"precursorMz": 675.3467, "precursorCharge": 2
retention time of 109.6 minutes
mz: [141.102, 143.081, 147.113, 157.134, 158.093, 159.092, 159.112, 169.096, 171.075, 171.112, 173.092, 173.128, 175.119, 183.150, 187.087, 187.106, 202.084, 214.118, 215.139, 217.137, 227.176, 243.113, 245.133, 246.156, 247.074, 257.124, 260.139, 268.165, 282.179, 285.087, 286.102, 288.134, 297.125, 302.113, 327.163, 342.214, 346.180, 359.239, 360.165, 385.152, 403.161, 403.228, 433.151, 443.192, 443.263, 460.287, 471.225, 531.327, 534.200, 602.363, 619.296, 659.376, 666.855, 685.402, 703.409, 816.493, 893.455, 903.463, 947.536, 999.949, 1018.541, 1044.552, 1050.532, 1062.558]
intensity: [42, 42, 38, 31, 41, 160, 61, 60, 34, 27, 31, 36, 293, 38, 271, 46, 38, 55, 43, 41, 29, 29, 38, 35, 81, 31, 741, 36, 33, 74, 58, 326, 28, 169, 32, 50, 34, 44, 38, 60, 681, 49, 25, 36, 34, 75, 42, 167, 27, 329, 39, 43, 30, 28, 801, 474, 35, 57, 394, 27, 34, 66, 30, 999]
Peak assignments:
ion	m/z
AA internal	143.081
y1-NH3	158.093
imm(W)	159.092
TA internal	173.092
y1	175.119
LT internal	215.139
ML-CO internal	217.137
ML internal	245.133
y2	246.156
DM internal	247.074
a2	260.139
b2	288.134
WD internal	302.113
y3-NH3	342.214
MLT internal	346.180
y3	359.239
b3-H2O	385.152
b3	403.161
WDM internal	433.151
y4-NH3	443.263
y4	460.287
y5	531.327
b4	534.200
y6	602.363
y7-H2O	685.402
y7	703.409
y8	816.493
y9	947.536
y10-H2O	1044.552
y10	1062.558
Best match: TWDMLTAATLAR
ID confidence: confident, 99%
Modifications: none | Molecular formula: C59H96N16O18S | Mass error: -1.5 ppm | Matched intensity: 80% | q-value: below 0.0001 | Species: Cupriavidus metallidurans | Observed mass: 1348.679 Da

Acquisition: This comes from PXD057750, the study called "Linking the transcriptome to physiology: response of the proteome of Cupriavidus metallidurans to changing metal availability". Sample origin: Cupriavidus metallidurans CH34. Recorded for this sample: medium: Tris-buffered mineral salt medium with sodium gluconate. Digest: trypsin. The instrument in this experiment was Orbitrap Exploris 480; ions were fragmented by HCD.